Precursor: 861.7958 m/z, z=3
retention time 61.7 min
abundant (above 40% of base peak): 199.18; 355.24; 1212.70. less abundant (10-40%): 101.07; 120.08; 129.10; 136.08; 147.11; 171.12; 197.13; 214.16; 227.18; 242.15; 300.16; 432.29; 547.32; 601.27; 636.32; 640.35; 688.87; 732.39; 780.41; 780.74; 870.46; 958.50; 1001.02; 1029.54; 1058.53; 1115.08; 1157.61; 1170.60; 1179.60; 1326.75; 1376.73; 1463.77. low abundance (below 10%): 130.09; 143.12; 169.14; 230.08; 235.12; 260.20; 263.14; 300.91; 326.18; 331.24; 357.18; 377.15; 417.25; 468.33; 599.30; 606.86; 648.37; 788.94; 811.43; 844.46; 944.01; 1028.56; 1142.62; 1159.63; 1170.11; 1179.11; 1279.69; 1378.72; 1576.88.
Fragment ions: 147.11 -> y1, 260.20 -> y2, 331.24 -> y3, 432.29 -> y4, 547.32 -> y5, 648.37 -> y6, 811.43 -> y7, 958.50 -> y8, 1029.54 -> y9, 1142.62 -> y10, 1279.69 -> y11, 640.35 -> y11^2, 1376.73 -> y12, 688.87 -> y12^2, 1463.77 -> y13, 732.39 -> y13^2, 1576.88 -> y14, 788.94 -> y14^2, 870.46 -> y15^2, 944.01 -> y16^2, 1001.02 -> y17^2, 1058.53 -> y18^2, 1115.08 -> y19^2, 1179.11 -> y20^2, 227.18 -> b2, 355.24 -> b3, 468.33 -> b4, 844.46 -> b7, 129.10 -> y1-18, 130.09 -> y1-17, 780.41 -> y14-17^2, 1170.11 -> y20-18^2, 1170.60 -> y20-17^2, 199.18 -> a2, 214.16 -> internal IQ-28, 230.08 -> internal DN, 235.12 -> internal PH, 242.15 -> internal IQ, 357.18 -> internal QLD, 377.15 -> internal DNF, 101.07 -> immonium Q, 120.08 -> immonium F, 136.08 -> immonium Y
Putative peptide: LIQLDNFYLSPHIAFYTN(deam)TAIK
Estimated probability: 99%
Mods: deamidation on N18
Mass error: +9.1 ppm
Intensity explained: 73%
Backbone bonds with an ion: 20 of 21
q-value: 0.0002
Precursor neutral mass: 2582.366 Da
Residues whose order the peaks leave open: none

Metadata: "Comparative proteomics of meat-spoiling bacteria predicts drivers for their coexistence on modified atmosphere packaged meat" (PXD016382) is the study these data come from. Protein cleavage by trypsin. Instrument: Q Exactive HF-X, HCD.